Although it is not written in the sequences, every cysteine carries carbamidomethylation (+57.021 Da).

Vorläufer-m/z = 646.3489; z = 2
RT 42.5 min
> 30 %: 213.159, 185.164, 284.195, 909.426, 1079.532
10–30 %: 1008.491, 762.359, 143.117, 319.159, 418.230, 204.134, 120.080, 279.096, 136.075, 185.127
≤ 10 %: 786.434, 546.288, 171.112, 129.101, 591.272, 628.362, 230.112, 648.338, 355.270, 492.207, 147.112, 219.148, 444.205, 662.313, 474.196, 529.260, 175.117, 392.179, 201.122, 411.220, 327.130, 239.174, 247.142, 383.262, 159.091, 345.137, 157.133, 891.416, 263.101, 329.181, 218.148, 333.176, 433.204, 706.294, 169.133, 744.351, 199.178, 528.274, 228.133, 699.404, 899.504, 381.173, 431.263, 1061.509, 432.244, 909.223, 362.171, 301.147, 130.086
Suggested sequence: VLAVFDTQVDGK (prob. 0.99)
Modifications: none | Chemical formula: C58H94N14O19 | Theoretical neutral mass: 1290.6820 Da | Mass error: +1.0 ppm | Backbone bonds with an ion: 9 of 11 | Residues whose order the peaks leave open: V1-L2, D6-T7
Peak assignments: 213.159 is b2, 185.164 is a2, 284.195 is b3, 909.426 is y8, 1079.532 is y10, 1008.491 is y9, 762.359 is y7, 143.117 is int(AV-CO), 319.159 is y3, 418.230 is y4, 204.134 is y2, 120.080 is imm(F), 185.127 is int(LA), 546.288 is y5, 171.112 is int(AV), 129.101 is y1-H2O, 230.112 is int(TQ), 355.270 is a4, 492.207 is int(FDTQ), 147.112 is y1, 219.148 is int(VF-CO), 444.205 is int(DTQV), 529.260 is y5-NH3, 327.130 is int(DTQ-H2O), 247.142 is int(VF), 383.262 is b4, 345.137 is int(DTQ), 157.133 is int(LA-CO), 891.416 is y8-H2O, 263.101 is int(FD), 329.181 is int(TQV), 433.204 is int(AVFD), 744.351 is y7-H2O, 528.274 is y5-H2O, 228.133 is int(QV), 431.263 is int(LAVF), 1061.509 is y10-H2O, 362.171 is int(VFD), 301.147 is y3-H2O, 130.086 is y1-NH3

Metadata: Proteins were subjected to digestion with trypsin. Measured on Q Exactive HF-X.